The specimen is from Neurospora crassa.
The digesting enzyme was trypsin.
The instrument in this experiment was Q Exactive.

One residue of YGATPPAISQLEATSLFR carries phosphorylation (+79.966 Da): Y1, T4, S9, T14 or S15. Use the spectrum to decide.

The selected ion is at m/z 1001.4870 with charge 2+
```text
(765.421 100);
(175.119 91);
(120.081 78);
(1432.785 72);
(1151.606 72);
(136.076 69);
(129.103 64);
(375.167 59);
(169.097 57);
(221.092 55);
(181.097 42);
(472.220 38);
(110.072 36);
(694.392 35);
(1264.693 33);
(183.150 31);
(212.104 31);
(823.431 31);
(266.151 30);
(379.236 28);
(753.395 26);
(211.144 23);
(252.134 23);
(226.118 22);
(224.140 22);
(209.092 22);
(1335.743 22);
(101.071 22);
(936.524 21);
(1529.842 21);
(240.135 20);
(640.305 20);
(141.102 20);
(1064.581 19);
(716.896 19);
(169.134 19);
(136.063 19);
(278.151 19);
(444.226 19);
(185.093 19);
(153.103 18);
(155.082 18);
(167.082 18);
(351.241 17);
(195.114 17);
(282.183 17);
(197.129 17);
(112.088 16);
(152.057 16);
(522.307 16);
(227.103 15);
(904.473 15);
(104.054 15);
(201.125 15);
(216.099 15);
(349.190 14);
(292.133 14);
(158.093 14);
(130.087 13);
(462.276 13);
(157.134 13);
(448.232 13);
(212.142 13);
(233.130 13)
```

The fragment evidence, b2 at 221.092 and b3 at 292.133, agrees with T4 but not with Y1. The modification must be on T4, not on S9, to fit y14²⁺ at 765.421, y10 at 1151.606 and y13 at 1432.785. The observation of y14²⁺ at 765.421, y10 at 1151.606 and y13 at 1432.785 is consistent with T4 and inconsistent with T14. Modification site T4, peptide YGAT[+79.9663]PPAISQLEATSLFR.

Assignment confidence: 99%
Marked peaks: imm Q 101.071; imm R-NH3 112.088; imm F 120.081; imm Y 136.076; internal PA-CO 141.102; y1-NH3 158.093; internal PA 169.097; y1 175.119; internal PP 195.114; internal IS 201.125; internal SQ 216.099; b2 221.092; internal PPA 266.151; internal PAI 282.183; b3 292.133; b4-H3PO4 375.167; internal PPAI 379.236; b5-H3PO4 472.220; y4 522.307; b7-H3PO4 640.305; y6 694.392; y13²⁺ 716.896; b8-H3PO4 753.395; y14²⁺ 765.421; y7 823.431; y8 936.524; y9 1064.581; y10 1151.606; y11 1264.693; y12 1335.743; y13 1432.785; y14 1529.842